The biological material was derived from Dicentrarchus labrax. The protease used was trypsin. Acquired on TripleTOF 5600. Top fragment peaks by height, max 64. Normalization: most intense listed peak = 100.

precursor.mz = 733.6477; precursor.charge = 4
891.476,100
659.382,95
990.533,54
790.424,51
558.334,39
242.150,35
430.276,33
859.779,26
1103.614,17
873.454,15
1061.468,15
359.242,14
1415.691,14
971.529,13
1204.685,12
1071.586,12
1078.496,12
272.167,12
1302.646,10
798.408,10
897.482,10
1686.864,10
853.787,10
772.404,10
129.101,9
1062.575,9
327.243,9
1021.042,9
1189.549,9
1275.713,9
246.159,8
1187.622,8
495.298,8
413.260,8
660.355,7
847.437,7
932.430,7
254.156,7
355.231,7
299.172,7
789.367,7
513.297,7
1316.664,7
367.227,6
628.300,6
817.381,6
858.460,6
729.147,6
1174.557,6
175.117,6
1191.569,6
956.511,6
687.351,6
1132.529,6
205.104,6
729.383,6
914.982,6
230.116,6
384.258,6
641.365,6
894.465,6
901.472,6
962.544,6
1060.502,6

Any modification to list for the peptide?
No, nothing to report.

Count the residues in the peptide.
Number of residues: 27.

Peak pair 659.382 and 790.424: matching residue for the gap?
With a residue mass of 131.040, methionine (M) matches the gap of 131.042.

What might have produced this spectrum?
AGLLGTLEEMRDEKLATLVTMTQALAR
ID confidence: 0.99
Lower-ranked matches: none in contention

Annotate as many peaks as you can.
| m/z | ion |
|---|---|
| 175.117 | y1+ |
| 242.150 | b3+ |
| 246.159 | y2+ |
| 355.231 | b4+ |
| 359.242 | y3+ |
| 430.276 | y4+ |
| 495.298 | b6-H2O+ |
| 513.297 | b6+ |
| 558.334 | y5+ |
| 641.365 | y6-H2O+ |
| 659.382 | y6+ |
| 729.147 | parent-H2O++++ |
| 729.383 | parent-NH3++++ |
| 772.404 | b14++ |
| 790.424 | y7+ |
| 858.460 | b24+++ |
| 859.779 | y23+++ |
| 873.454 | y8-H2O+ |
| 891.476 | y8+ |
| 897.482 | y24+++ |
| 914.982 | b17++ |
| 971.529 | b18++ |
| 990.533 | y9+ |
| 1021.042 | b19++ |
| 1062.575 | b20-H2O++ |
| 1071.586 | b20++ |
| 1103.614 | y10+ |
| 1187.622 | b22++ |
| 1204.685 | y11+ |
| 1275.713 | y12+ |
| 1415.691 | b13+ |

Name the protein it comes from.
Myosin heavy chain, fast skeletal muscle (A0A8P4GDF1), residues 750 to 776; the same sequence is also encoded elsewhere (other genes: 7).